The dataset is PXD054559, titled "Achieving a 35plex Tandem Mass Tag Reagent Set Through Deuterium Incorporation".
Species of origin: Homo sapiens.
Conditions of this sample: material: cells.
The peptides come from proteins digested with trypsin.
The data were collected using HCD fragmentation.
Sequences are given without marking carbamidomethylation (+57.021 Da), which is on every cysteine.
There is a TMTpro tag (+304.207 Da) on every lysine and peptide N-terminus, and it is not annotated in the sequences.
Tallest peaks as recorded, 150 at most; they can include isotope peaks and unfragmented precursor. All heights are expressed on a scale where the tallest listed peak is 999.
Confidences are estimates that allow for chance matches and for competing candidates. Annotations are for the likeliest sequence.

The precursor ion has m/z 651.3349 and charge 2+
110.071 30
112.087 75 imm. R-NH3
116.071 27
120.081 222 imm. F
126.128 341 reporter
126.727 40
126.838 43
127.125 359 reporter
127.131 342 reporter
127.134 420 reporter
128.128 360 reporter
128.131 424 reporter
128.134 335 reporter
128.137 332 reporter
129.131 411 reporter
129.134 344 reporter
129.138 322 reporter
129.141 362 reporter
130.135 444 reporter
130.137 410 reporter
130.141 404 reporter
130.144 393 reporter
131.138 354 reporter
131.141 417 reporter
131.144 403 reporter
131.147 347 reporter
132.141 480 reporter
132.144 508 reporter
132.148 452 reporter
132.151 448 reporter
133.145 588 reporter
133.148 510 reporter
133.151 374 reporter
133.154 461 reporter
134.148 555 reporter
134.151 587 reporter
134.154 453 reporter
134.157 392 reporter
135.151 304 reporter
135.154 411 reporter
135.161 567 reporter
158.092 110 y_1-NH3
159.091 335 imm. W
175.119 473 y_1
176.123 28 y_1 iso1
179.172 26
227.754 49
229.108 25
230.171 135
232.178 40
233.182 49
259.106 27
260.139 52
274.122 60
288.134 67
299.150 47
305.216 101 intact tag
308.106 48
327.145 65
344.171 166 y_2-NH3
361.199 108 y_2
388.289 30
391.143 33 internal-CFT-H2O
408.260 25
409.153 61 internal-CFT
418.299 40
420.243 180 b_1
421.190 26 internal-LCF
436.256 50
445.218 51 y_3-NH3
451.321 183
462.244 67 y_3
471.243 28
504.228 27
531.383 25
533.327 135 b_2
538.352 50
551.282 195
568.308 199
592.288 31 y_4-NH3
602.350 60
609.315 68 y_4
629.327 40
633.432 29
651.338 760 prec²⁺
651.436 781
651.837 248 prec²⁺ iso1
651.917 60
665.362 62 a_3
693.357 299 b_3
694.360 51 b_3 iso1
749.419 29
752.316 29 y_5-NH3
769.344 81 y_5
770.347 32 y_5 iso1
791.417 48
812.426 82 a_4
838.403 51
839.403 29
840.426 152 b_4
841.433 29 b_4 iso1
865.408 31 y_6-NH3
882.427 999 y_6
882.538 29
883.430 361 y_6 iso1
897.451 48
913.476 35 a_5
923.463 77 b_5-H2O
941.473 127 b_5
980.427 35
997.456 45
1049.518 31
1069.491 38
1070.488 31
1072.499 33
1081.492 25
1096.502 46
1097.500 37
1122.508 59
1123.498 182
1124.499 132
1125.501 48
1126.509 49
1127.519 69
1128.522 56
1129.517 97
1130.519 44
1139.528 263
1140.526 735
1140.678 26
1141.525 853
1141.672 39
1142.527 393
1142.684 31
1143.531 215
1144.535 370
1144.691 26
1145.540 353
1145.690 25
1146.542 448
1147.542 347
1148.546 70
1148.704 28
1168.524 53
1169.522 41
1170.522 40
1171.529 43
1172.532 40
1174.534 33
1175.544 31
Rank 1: DLCFTWR
Confidence: 0.99
Also possible: n/a
PTMs: only the fixed ones
Chemical formula: C53[13C]7H89N13[15N]2O15S
Precursor error: -0.5 ppm
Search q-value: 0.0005
From protein: Structural maintenance of chromosomes flexible hinge domain-containing protein 1 (SMCHD1, A6NHR9)
Protein's organism: Homo sapiens
Measured neutral mass: 1300.655 Da